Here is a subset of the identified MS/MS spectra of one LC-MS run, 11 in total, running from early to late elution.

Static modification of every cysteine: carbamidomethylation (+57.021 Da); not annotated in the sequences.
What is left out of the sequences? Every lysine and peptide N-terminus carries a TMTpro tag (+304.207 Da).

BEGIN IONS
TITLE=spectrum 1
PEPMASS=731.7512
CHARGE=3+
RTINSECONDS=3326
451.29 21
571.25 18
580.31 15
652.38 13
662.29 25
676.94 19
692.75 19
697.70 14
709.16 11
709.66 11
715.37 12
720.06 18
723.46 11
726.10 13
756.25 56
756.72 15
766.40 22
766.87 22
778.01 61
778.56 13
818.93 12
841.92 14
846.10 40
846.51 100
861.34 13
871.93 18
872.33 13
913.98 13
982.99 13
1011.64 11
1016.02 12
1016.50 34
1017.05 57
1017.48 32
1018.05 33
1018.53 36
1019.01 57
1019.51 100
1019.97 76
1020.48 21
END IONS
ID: QNDFGSVEEKK
Confidence: 90%
Alternative assignments: none
Modifications: only the fixed ones | Calculated mass: 2192.2259 Da | Neutral mass: 2192.232 Da
Matched peaks: 451.29 y(1); 662.29 b(3); 726.10 p-H2O^3; 766.40 y(8)^2

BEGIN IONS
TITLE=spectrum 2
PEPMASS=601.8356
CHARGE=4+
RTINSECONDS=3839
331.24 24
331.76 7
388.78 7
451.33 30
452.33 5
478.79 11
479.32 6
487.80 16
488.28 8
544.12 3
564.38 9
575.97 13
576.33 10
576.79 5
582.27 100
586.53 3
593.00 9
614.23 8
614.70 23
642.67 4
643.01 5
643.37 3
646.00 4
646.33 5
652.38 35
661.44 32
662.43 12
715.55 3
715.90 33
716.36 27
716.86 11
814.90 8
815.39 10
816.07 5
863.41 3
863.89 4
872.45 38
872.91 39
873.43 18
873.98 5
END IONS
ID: HGDRSPIDTFPTDPIK
Confidence: 90%
Alternative assignments: none
Modifications: only the fixed ones | Calculated mass: 2403.3044 Da | Neutral mass: 2403.313 Da
Matched peaks: 331.24 y(3)^2; 388.78 y(4)^2; 451.33 y(1); 452.33 y(1)+i; 487.80 y(6)^2; 564.38 y(2); 582.27 b(13)^3; 614.23 b(3); 643.37 y(3)-H2O; 652.38 b(15)^3; 661.44 y(3); 662.43 y(3)+i; 715.90 b(10)^2; 815.39 b(12)^2; 863.41 b(13)-H2O^2; 872.91 b(13)^2

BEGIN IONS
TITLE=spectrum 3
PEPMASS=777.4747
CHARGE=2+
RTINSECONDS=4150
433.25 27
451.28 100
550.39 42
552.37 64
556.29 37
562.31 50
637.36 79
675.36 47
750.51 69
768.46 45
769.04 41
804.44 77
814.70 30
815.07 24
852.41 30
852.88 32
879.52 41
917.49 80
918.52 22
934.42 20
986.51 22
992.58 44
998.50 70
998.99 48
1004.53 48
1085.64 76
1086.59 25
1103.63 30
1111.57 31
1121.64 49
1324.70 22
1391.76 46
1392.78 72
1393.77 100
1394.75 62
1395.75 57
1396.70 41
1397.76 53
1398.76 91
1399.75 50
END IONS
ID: QELELSVK
Confidence: 98%
Alternative assignments: none
Modifications: only the fixed ones | Calculated mass: 1552.9322 Da | Neutral mass: 1552.935 Da
Matched peaks: 433.25 b(1); 451.28 y(1); 550.39 y(2); 562.31 b(2); 637.36 y(3); 675.36 b(3); 750.51 y(4); 768.46 p-H2O^2; 804.44 b(4); 879.52 y(5); 917.49 b(5); 918.52 b(5)+i; 986.51 b(6)-H2O; 992.58 y(6); 1004.53 b(6); 1103.63 b(7); 1121.64 y(7)

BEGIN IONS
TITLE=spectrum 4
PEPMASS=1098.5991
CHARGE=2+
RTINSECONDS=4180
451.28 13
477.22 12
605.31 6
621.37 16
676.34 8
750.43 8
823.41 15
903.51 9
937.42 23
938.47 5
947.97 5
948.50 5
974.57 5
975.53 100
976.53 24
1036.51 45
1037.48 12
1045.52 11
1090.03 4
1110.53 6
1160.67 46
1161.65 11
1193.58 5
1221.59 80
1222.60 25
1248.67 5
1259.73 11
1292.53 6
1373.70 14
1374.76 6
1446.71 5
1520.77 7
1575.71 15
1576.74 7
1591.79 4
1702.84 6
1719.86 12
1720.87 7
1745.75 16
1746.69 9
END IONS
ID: GDQAFNVGQPQEGLK
Confidence: 99%
Alternative assignments: none
Modifications: only the fixed ones | Calculated mass: 2195.1832 Da | Neutral mass: 2195.184 Da
Matched peaks: 451.28 y(1); 477.22 b(2); 605.31 b(3); 621.37 y(3); 676.34 b(4); 750.43 y(4); 823.41 b(5); 937.42 b(6); 938.47 b(6)+i; 975.53 y(6); 976.53 y(6)+i; 1036.51 b(7); 1037.48 b(7)+i; 1160.67 y(8); 1161.65 y(8)+i; 1193.58 a(9); 1221.59 b(9); 1222.60 b(9)+i; 1259.73 y(9); 1373.70 y(10); 1374.76 y(10)+i; 1446.71 b(11); 1520.77 y(11); 1575.71 b(12); 1576.74 b(12)+i; 1591.79 y(12); 1702.84 y(13)-NH3; 1719.86 y(13); 1720.87 y(13)+i; 1745.75 b(14); 1746.69 b(14)+i

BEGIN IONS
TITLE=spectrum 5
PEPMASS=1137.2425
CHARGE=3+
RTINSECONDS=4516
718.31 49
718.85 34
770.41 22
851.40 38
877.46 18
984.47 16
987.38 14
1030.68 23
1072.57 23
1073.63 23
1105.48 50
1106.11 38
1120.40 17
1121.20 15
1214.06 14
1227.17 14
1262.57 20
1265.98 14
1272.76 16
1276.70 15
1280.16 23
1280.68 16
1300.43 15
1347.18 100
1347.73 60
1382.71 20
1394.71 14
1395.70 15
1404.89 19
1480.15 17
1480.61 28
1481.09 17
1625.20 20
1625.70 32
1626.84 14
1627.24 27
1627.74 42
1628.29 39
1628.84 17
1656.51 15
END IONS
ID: TCVADESAENCDKSLHTLFGDK
Confidence: 90%
Alternative assignments: none
Modifications: only the fixed ones | Calculated mass: 3408.7111 Da | Neutral mass: 3408.706 Da
Matched peaks: 718.31 b(4)-H2O; 770.41 y(4); 851.40 b(5); 877.46 y(10)^2; 984.47 y(6); 987.38 b(21)^3; 1072.57 y(13)^2; 1120.40 b(8)-H2O; 1214.06 b(16)^2; 1280.16 y(17)^2; 1480.61 b(21)^2; 1656.51 b(12)

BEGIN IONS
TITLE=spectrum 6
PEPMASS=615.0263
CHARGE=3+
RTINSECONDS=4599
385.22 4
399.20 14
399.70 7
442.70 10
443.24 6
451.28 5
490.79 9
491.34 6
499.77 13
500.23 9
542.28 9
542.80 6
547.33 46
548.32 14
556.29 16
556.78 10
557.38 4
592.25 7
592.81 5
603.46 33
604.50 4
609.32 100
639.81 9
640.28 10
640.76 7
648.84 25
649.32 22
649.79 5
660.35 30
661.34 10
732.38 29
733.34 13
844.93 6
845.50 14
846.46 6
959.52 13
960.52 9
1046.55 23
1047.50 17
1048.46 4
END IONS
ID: IELHSNIETTLLR
Confidence: 99%
Alternative assignments: none
Modifications: only the fixed ones | Calculated mass: 1842.0536 Da | Source protein: ADAM metallopeptidase domain 7 (ADAM7, A0A5K1VF20) | Neutral mass: 1842.057 Da
Matched peaks: 399.20 b(4)^2; 442.70 b(5)^2; 490.79 b(6)-H2O^2; 499.77 b(6)^2; 547.33 b(2); 548.32 b(2)+i; 556.29 b(7)^2; 592.25 y(10)^2; 603.46 y(5); 604.50 y(5)+i; 609.32 p-H2O^3; 639.81 y(11)-H2O^2; 648.84 y(11)^2; 660.35 b(3); 661.34 b(3)+i; 732.38 y(6); 733.34 y(6)+i; 845.50 y(7); 846.46 y(7)+i; 959.52 y(8); 960.52 y(8)+i; 1046.55 y(9); 1047.50 y(9)+i

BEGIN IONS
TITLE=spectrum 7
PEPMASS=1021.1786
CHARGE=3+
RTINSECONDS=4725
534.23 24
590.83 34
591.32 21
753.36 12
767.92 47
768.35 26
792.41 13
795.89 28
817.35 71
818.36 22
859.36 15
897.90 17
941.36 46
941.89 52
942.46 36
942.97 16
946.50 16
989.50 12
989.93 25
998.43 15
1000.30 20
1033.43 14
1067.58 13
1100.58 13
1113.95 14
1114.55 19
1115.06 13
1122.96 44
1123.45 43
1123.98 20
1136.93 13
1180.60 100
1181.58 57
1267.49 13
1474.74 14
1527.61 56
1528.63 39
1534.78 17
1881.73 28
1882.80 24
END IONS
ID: NHNGLLNLPQEPYSFSEPAQQAM(+15.99)R
Confidence: 90%
Alternative assignments: none
Modifications: oxidation on M23 | Calculated mass: 3060.5048 Da | Neutral mass: 3060.514 Da
Matched peaks: 534.23 b(7)^2; 590.83 b(8)^2 or y(10)^2; 767.92 b(11)^2; 817.35 y(7); 818.36 y(7)+i; 897.90 b(13)^2; 941.36 y(16)^2 or b(14)^2; 946.50 y(8); 998.43 y(17)^2; 1033.43 y(9); 1067.58 b(7); 1113.95 b(17)-H2O^2; 1122.96 b(17)^2; 1180.60 b(8) or y(10); 1267.49 y(11); 1527.61 y(13); 1528.63 y(13)+i; 1534.78 b(11); 1881.73 y(16); 1882.80 y(16)+i

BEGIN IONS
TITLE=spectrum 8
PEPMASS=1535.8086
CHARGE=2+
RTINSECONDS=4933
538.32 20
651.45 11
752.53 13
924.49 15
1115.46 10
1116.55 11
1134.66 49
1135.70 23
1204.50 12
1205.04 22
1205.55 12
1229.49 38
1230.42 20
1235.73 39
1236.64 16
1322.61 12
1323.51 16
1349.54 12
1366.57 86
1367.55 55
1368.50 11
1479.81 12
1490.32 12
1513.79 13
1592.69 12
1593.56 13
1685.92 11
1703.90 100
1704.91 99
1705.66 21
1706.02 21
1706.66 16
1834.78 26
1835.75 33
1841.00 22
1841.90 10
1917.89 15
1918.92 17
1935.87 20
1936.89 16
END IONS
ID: ETFTCTADHPELETPLTATISK
Confidence: 90%
Alternative assignments: none
Modifications: only the fixed ones | Calculated mass: 3069.5826 Da | Neutral mass: 3069.603 Da
Matched peaks: 538.32 y(2); 651.45 y(3); 752.53 y(4); 924.49 y(6); 1115.46 b(7); 1116.55 y(8)-H2O; 1134.66 y(8); 1135.70 y(8)+i; 1235.73 y(9); 1236.64 y(9)+i; 1349.54 b(9)-H2O; 1685.92 y(13)-H2O; 1703.90 y(13); 1704.91 y(13)+i; 1835.75 b(13); 1841.00 y(14); 1841.90 y(14)+i

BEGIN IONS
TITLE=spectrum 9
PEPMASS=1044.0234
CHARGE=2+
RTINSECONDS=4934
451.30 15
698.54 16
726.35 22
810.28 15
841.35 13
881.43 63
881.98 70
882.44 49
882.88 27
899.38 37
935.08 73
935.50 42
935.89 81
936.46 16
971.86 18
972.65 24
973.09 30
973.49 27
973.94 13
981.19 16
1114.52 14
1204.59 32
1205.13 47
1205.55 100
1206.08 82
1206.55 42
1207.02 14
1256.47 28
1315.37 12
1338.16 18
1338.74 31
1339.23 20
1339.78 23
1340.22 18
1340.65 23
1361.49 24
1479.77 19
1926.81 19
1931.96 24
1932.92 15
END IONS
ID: GFETAYCIDSMGK
Confidence: 90%
Alternative assignments: none
Modifications: only the fixed ones | Calculated mass: 2086.0360 Da | Neutral mass: 2086.032 Da
Matched peaks: 451.30 y(1); 726.35 y(4); 810.28 b(5); 841.35 y(5); 973.49 b(6); 1114.52 y(7); 1361.49 b(9)

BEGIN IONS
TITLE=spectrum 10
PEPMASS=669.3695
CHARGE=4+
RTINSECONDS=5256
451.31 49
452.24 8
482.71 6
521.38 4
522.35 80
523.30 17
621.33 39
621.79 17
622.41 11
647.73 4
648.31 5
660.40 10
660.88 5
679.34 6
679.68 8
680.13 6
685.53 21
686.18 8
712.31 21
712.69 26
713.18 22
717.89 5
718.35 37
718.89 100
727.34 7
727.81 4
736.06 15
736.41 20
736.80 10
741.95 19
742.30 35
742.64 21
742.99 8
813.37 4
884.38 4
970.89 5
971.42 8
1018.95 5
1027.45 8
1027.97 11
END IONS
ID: TQGGSQTNYVLQTEELVAK
Confidence: 90%
Alternative assignments: none
Modifications: only the fixed ones | Calculated mass: 2673.4471 Da | Neutral mass: 2673.449 Da
Matched peaks: 451.31 y(1); 452.24 y(1)+i; 522.35 y(2); 523.30 y(2)+i; 621.79 b(9)^2; 648.31 b(4); 718.35 b(11)-H2O^2 or b(5)-NH3; 727.34 b(11)^2; 971.42 b(15)^2; 1027.97 b(16)^2

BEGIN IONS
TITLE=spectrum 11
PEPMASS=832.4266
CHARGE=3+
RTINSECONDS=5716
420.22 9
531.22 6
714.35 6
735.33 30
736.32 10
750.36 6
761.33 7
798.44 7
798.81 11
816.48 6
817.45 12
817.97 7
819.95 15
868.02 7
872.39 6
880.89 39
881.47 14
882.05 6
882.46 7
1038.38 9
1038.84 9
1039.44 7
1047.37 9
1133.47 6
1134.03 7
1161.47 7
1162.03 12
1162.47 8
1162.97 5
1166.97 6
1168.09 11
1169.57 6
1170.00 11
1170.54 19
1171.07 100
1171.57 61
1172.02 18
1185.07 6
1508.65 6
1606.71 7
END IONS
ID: DAEDWFFSKTEELNR
Confidence: 99%
Alternative assignments: none
Modifications: only the fixed ones | Calculated mass: 2494.2625 Da | Neutral mass: 2494.258 Da
Matched peaks: 420.22 b(1); 531.22 y(4); 714.35 y(9)^2; 735.33 b(4); 736.32 b(4)+i; 761.33 y(6); 868.02 b(9)^2; 880.89 y(11)^2; 1038.38 y(14)^2 or b(12)-H2O^2; 1047.37 b(12)^2; 1161.47 b(14)^2

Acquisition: The biological source of the sample is Macaca mulatta. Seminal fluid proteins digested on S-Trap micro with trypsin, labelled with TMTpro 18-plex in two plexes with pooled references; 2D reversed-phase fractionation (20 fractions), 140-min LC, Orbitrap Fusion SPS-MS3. Sample details: run type: fraction series; material: seminal fluid; mixed conditions: pre-THC, moderate THC, heavy THC and post-discontinuation samples plus pooled reference. Proteins were proteolysed with trypsin. Tandem mass spectra were obtained on Orbitrap Fusion. Fragment m/z values are accurate only to about 0.5.